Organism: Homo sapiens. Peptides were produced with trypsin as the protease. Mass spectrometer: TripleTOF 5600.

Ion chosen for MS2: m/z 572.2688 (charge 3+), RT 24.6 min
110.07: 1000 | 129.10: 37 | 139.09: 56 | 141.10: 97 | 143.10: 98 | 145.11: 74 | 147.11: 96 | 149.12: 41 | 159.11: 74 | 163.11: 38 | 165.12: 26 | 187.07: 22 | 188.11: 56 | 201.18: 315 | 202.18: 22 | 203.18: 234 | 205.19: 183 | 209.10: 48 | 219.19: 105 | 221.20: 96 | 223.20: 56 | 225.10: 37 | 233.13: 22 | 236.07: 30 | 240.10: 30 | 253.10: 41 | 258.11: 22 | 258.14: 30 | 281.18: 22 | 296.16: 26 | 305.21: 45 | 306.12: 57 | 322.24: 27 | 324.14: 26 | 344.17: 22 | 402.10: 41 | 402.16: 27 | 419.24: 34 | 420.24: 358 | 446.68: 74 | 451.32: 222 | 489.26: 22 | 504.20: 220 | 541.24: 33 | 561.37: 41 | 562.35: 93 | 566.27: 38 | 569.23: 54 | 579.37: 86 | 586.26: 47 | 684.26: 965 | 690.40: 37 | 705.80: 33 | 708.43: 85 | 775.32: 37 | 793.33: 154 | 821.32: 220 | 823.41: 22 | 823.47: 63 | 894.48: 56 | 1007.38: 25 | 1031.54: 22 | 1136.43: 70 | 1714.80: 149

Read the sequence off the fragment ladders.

For the precursor at m/z 572.2688 in charge state 3+, the neutral mass is 1713.785 Da.

y ions: C-terminus first, starting mass water plus a proton (19.018):
y1 451.32: +432.30 = K(+304.21)
y2 579.37: +128.05 = Q
y3 708.43: +129.06 = E
y5 894.48: +186.05 = possibly A + D, or E + G
y6 1031.54: +137.06 = H
Subtracting the last y ion from MH+: 683.25 = a gap (residues unknown)

b-ion ladder, read starting at the N-terminus, from a single proton (1.007):
b1 420.24: +419.23 = D with the terminal +304.21
b2 569.23: +148.99 = C(+45.99)
b3 684.26: +115.03 = D
b4 821.32: +137.06 = H
b? 1007.38: +186.06 = possibly W, or A + D, or E + G
b? 1136.43: +129.05 = E
Step from the last b ion to MH+ less water: 560.35 = possibly K(+304.21) + Q

That gives (itraq8)-DC(mmts)DH[gap 186.06]EQK(itraq8); these steps do not settle the rest.

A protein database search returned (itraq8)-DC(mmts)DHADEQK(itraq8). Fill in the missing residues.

- AD: calculated 186.064, observed 186.06
Its calculated mass is 1713.791 Da, and the precursor gives 1713.785.

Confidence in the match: 0.99
Fragment ions: 110.07 -> imm H; 684.26 -> b3; 420.24 -> b1; 451.32 -> y1; 821.32 -> b4; 504.20 -> b6++; 1714.80 -> prec; 562.35 -> y2-NH3; 579.37 -> y2; 708.43 -> y3; 446.68 -> b5++; 1136.43 -> b7; 894.48 -> y5; 569.23 -> b2; 209.10 -> internal HA; 305.21 -> cleaved tag; 561.37 -> y2-H2O; 566.27 -> prec-H2O+++; 690.40 -> y3-H2O; 541.24 -> a2; 402.16 -> b4-H2O++; 1007.38 -> b6; 1031.54 -> y6